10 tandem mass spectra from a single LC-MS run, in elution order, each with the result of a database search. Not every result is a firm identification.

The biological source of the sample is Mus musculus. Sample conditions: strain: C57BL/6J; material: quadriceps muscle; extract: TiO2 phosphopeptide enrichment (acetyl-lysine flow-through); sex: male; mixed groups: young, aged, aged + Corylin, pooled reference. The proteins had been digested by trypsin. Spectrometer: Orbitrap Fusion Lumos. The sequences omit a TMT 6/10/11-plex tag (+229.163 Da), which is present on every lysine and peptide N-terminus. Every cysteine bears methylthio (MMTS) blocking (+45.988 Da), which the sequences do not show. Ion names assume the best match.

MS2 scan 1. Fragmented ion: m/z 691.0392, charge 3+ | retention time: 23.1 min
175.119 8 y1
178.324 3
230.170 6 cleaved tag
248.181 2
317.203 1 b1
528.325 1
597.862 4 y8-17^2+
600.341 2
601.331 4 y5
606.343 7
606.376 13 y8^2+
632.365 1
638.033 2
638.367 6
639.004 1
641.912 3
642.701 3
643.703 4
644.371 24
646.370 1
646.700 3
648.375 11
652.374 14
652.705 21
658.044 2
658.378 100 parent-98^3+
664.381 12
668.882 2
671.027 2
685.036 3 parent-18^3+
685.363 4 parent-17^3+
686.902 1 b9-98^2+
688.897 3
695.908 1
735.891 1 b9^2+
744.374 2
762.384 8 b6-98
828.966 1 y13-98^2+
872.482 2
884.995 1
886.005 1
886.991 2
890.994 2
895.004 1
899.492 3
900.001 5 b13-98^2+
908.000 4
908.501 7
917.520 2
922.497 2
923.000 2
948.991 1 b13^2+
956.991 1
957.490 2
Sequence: SSTTSS(ph)PKRPSLER
Conf.: 55%
Runners-up: SS(ph)TTSSPKRPSLER (confidence 15%); SSTTS(ph)SPKRPSLER (confidence 5%); SST(ph)TSSPKRPSLER (confidence 5%)
Positional isomers that this scan does not fully resolve.
Protein match: Transcription elongation factor A protein 3 (Tcea3, P23881); Taxon: Mus musculus

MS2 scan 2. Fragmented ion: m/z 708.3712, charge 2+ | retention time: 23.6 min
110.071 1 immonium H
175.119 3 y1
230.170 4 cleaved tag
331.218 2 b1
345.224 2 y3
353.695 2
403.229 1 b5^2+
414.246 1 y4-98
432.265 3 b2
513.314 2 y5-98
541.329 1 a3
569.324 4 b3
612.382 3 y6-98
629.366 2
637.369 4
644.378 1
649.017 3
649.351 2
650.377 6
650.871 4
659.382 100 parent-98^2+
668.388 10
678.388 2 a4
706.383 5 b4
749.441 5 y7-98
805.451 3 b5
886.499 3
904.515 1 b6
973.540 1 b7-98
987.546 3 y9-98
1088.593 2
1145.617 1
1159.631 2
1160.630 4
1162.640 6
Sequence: TTHHVVS(ph)GLR
Conf.: 99%
Theoretical neutral mass: 1414.7285 Da; Backbone bonds with an ion: 8 of 9; Protein match: Titin (Ttn, A2ASS6); Taxon: Mus musculus; Residues the ladder does not order: G8-L9

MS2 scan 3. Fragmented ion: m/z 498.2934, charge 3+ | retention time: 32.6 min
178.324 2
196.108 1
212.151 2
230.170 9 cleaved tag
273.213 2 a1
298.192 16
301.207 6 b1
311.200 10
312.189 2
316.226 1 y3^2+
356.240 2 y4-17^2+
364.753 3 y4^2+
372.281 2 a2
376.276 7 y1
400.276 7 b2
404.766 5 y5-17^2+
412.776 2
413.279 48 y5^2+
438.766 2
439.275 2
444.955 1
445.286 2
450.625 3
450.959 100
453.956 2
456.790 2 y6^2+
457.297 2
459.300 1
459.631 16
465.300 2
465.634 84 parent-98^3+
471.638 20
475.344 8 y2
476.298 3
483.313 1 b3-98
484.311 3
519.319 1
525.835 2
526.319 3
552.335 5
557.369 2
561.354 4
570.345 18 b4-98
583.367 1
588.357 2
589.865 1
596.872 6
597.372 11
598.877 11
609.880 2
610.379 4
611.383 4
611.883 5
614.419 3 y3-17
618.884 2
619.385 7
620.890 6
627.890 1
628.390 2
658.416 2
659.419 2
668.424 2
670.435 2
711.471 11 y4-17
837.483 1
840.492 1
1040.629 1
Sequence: AVT(ph)SPPRVK
Conf.: 50%
Runners-up: AVTS(ph)PPRVK (confidence 45%)
Positional isomers that this scan does not fully resolve.
Protein match: Titin (Ttn, A2ASS6); Taxon: Mus musculus

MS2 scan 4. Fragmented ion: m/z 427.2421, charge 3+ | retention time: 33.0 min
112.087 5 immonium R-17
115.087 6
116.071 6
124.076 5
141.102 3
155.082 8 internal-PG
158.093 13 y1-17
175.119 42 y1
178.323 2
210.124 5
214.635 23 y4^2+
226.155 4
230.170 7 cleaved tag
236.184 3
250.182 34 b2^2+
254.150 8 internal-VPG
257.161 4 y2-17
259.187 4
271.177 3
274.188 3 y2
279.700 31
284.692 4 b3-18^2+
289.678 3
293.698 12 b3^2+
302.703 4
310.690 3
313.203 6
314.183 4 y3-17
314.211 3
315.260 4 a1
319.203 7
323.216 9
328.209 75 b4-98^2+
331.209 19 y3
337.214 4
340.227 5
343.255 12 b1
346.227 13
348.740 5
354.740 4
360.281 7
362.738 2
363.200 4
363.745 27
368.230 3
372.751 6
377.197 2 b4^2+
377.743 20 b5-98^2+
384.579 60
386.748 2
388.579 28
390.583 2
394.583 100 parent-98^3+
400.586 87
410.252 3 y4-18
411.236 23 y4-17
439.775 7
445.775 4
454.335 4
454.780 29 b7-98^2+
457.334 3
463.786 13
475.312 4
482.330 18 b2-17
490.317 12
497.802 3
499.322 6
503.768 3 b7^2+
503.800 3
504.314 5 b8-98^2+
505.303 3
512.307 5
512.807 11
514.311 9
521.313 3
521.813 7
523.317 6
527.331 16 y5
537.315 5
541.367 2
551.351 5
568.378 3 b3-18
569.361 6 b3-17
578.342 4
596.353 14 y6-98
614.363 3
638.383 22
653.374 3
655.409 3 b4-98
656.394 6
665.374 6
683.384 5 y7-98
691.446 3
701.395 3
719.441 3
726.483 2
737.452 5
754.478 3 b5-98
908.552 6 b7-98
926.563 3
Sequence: LRSS(ph)VPGVR
Conf.: 70%
Runners-up: LRS(ph)SVPGVR (confidence 25%)
Positional isomers that this scan does not fully resolve.
Protein match: Vimentin (Vim, P20152); Taxon: Mus musculus

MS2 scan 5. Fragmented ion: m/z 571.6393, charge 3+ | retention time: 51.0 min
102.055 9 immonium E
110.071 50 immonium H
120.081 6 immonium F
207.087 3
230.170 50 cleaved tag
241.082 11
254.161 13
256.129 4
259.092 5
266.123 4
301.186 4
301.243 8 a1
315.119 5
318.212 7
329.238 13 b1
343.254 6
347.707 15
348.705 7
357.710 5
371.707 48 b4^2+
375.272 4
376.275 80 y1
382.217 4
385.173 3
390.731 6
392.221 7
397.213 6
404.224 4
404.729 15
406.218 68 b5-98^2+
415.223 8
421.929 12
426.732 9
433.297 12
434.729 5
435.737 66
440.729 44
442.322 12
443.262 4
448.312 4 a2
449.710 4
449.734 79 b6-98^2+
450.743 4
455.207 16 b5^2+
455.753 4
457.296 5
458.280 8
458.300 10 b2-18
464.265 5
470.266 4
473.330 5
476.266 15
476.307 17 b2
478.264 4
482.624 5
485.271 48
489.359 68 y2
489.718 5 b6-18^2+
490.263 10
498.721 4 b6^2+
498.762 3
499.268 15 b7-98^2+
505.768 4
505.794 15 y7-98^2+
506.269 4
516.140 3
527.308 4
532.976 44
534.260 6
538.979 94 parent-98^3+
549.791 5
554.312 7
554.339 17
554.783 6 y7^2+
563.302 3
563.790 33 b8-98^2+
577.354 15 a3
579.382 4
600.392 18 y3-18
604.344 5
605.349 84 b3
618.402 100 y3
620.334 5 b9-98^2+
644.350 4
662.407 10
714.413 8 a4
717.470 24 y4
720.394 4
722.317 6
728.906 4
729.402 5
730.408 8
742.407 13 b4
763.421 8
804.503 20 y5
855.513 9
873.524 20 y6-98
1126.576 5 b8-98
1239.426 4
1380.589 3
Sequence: VFEHS(ph)SVELK
Conf.: 99%
Theoretical neutral mass: 1711.8952 Da; Backbone bonds with an ion: 9 of 9; Protein match: S-formylglutathione hydrolase (Esd, Q9R0P3); Taxon: Mus musculus; Residues the ladder does not order: none

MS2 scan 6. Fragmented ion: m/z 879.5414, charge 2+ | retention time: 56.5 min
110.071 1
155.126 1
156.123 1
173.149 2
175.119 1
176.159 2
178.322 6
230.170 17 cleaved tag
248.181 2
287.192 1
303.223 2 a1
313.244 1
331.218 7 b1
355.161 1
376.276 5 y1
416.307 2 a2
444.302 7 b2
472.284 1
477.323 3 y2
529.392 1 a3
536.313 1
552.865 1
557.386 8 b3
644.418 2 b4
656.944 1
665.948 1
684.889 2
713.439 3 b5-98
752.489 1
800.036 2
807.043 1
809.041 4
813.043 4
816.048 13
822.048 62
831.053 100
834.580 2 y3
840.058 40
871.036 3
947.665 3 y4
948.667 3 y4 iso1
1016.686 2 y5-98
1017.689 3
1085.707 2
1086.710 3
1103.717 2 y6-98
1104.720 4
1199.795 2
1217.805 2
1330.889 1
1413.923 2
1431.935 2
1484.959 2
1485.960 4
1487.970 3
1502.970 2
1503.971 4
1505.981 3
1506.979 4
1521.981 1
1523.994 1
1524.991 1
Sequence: TLLSS(ph)LKTK
Conf.: 90%
Theoretical neutral mass: 1757.0672 Da; Backbone bonds with an ion: 8 of 8; Protein match: Titin (Ttn, A2ASS6); Taxon: Mus musculus; Residues the ladder does not order: none

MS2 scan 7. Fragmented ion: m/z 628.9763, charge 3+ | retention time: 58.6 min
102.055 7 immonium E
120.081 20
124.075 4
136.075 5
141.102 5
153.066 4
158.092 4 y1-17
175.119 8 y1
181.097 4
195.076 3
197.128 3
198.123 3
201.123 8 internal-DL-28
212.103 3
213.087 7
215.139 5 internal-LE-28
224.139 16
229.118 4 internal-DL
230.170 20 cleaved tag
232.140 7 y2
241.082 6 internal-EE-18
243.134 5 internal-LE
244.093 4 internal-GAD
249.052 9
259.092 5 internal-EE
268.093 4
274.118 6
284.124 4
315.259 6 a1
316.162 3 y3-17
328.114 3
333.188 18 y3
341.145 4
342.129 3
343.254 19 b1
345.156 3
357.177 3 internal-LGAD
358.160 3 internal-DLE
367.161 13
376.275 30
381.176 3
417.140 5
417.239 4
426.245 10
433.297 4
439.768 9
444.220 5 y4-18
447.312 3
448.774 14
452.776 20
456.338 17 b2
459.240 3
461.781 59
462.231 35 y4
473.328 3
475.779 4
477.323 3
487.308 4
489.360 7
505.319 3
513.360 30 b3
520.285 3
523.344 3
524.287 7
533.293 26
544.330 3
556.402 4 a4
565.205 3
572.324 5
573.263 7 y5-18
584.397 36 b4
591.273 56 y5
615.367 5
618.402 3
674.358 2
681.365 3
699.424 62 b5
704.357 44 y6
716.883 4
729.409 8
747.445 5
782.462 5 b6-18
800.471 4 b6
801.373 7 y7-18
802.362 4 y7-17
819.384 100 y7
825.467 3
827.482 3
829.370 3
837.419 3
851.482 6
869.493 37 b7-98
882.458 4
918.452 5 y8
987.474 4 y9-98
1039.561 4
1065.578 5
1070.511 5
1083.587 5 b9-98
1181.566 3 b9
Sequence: ILGADTS(ph)VDLEETGR
Conf.: 95%
Theoretical neutral mass: 1883.9080 Da; Backbone bonds with an ion: 14 of 14; Protein match: ATP synthase F(1) complex subunit alpha, mitochondrial (Atp5f1a, Q03265); Taxon: Mus musculus; Residues the ladder does not order: none

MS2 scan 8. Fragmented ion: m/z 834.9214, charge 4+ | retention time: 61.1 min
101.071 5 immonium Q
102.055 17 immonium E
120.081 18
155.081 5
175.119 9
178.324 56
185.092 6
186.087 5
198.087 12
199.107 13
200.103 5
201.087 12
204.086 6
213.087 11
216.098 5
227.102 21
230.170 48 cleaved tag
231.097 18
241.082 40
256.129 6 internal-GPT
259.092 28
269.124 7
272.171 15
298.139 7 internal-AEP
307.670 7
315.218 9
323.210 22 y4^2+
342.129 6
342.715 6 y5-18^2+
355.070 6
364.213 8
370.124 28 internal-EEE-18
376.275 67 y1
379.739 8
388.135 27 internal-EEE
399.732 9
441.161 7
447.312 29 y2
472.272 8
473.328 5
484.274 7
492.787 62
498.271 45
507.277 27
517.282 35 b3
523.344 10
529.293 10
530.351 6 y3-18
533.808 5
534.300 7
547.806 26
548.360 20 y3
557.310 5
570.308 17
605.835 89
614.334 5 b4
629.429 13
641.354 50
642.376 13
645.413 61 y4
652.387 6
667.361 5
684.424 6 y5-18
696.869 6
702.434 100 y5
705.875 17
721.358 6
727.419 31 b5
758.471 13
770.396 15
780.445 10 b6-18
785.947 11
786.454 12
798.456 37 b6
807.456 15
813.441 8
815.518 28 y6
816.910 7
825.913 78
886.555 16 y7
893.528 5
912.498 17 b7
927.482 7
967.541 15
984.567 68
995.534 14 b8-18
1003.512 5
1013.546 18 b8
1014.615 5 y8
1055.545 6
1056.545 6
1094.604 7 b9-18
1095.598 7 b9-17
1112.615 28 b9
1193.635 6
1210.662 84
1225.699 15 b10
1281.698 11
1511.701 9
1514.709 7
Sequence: SAEPLANTVLAS(ph)ETEEEGNAQALGPTAK
Conf.: 70%
Runners-up: SAEPLANTVLASET(ph)EEEGNAQALGPTAK (confidence 25%)
Positional isomers that this scan does not fully resolve.
Protein match: Treacle protein (Tcof1, O08784); Taxon: Mus musculus

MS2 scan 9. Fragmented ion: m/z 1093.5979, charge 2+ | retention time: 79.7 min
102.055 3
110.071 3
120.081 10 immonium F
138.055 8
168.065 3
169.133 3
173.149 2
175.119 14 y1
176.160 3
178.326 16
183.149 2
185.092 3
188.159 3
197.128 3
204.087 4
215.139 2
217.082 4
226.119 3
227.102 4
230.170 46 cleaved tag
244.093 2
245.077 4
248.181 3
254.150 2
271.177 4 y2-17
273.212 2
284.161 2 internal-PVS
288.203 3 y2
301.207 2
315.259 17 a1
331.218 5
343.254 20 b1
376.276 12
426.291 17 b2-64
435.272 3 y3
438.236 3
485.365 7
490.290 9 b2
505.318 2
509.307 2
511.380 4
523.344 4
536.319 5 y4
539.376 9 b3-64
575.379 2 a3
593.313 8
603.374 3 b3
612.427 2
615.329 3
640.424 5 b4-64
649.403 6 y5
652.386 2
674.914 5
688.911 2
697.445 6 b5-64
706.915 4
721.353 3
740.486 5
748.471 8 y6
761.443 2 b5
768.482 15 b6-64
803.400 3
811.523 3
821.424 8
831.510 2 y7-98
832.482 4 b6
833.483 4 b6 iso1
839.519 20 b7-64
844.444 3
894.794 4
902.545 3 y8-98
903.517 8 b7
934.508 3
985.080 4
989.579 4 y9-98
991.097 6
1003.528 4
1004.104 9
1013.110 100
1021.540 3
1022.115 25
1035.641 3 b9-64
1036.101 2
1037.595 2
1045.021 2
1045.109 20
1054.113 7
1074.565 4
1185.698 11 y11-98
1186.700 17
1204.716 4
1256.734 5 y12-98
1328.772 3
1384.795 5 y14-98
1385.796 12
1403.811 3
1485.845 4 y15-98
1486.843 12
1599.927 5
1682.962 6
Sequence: LM(ox)ITGAAPVSAT(ph)VLTFLR
Conf.: 85%
Runners-up: LM(ox)ITGAAPVS(ph)ATVLTFLR (confidence 15%)
Positional isomers that this scan does not fully resolve.
Theoretical neutral mass: 2185.1785 Da; Backbone bonds with an ion: 12 of 17; Protein match: Long-chain-fatty-acid--CoA ligase 1 (Acsl1, P41216); Taxon: Mus musculus; Residues the ladder does not order: T4-G5, P8-T12

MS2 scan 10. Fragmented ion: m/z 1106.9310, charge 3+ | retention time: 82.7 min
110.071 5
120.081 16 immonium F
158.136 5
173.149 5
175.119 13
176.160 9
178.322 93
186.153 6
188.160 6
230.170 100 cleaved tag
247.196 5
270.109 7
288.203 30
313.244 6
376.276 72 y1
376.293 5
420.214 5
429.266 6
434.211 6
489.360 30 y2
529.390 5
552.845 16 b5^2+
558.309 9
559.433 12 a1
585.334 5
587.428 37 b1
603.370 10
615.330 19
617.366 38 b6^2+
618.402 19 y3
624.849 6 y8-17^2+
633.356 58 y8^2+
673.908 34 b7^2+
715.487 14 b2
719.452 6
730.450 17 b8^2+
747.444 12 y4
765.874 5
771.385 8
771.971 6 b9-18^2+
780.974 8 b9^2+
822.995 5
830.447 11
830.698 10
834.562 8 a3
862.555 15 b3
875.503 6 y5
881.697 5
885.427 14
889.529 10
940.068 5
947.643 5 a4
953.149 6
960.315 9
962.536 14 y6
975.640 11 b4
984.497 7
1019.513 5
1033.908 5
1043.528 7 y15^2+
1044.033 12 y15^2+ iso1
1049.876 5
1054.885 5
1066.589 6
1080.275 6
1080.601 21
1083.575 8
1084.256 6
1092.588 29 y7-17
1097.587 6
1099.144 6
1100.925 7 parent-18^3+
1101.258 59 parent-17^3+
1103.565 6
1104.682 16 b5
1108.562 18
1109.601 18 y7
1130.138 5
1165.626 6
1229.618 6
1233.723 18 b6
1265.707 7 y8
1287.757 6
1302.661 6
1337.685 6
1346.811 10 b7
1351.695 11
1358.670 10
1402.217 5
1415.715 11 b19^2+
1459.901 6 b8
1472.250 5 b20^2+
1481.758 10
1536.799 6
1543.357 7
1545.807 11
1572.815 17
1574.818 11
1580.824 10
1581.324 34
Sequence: KQFLEELLTTQCDRFSQEEIK
Conf.: 99%
Theoretical neutral mass: 3317.7608 Da; Backbone bonds with an ion: 17 of 20; Residues the ladder does not order: T10-D13